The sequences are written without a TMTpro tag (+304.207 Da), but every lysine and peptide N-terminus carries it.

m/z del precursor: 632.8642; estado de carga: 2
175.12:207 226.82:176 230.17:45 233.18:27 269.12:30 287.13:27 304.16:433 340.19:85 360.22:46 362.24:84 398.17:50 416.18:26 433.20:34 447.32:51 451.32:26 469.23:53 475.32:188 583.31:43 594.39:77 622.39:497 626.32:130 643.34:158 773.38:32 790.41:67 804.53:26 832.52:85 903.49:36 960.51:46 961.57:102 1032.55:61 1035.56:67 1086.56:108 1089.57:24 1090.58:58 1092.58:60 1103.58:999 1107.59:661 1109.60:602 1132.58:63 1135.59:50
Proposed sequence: GLFPIEER, probability 0.99
Formula: C52[13C]7H94N12[15N]2O16
Cleavages seen: 6 of 7
Protein: Calcineurin-like phosphoesterase domain-containing protein (Bd0054, Q6MRM2)
Measured neutral mass: 1263.714 Da
Stretches of unproven order: P4-I5
Peak annotations: 175.12 y1, 304.16 y2, 433.20 y3, 643.34 y5, 790.41 y6, 903.49 y7, 362.24 b1, 475.32 b2, 622.39 b3, 832.52 b5, 961.57 b6, 287.13 y2-17, 416.18 y3-17, 626.32 y5-17, 773.38 y6-17, 447.32 a2, 594.39 a3, 804.53 a5, 340.19 int. PIE, 469.23 int. PIEE

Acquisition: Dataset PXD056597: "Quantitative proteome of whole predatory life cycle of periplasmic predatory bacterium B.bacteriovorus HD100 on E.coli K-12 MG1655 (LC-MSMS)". This one is from Bdellovibrio bacteriovorus HD100. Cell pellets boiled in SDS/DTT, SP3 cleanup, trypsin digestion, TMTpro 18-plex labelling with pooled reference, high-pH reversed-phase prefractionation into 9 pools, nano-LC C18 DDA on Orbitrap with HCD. Recorded for this sample: strain: HD100 and K-12 MG1655; material: cell pellet; genotype: wild type; medium: Ca/HEPES buffer. Proteolysis: trypsin. Instrument | Orbitrap Fusion Lumos.